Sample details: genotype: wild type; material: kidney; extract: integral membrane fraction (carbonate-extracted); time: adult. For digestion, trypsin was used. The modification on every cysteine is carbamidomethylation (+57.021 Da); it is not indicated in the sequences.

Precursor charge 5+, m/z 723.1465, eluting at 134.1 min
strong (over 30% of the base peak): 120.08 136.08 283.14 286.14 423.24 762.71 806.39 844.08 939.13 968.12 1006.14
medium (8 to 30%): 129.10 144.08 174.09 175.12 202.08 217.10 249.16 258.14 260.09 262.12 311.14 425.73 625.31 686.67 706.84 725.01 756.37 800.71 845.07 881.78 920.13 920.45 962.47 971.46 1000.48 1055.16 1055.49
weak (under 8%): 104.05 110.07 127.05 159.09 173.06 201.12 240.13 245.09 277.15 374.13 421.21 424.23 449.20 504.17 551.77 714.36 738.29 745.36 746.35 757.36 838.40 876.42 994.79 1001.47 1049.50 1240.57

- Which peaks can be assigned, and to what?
  y1 = 175.12; y3 = 423.24; y7++ = 425.73; y9++ = 551.77; y10++ = 625.31; y11++ = 706.84; y12++ = 756.37; y16+++ = 686.67; y17+++ = 725.01; y18+++ = 762.71; y19+++ = 806.39; y20+++ = 844.08; y21+++ = 881.78; y23+++ = 939.13; y26+++ = 1055.16; b2 = 173.06; b3 = 286.14; b4 = 449.20; a3 = 258.14; a4 = 421.21; int(NS-CO) = 174.09; int(NS) = 202.08; int(IY-CO) = 249.16; int(SGD) = 260.09; int(FN) = 262.12; int(IY) = 277.15; int(YF-CO) = 283.14; int(YF) = 311.14; int(NSGD) = 374.13; imm(M) = 104.05; imm(H) = 110.07; imm(F) = 120.08; imm(Y) = 136.08; y26+++ isotope = 1055.49

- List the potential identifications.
  GDIYFNSGDLLMIDRENFVYFHDRVGDTFR 99%

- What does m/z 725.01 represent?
  Ion y17+++ is the peak at m/z 725.01: the last 17 residues (DRENFVYFHDRVGDTFR), charge 3+.

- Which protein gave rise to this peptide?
  Long-chain fatty acid transport protein 2 (Slc27a2, O35488), residues 457 to 486.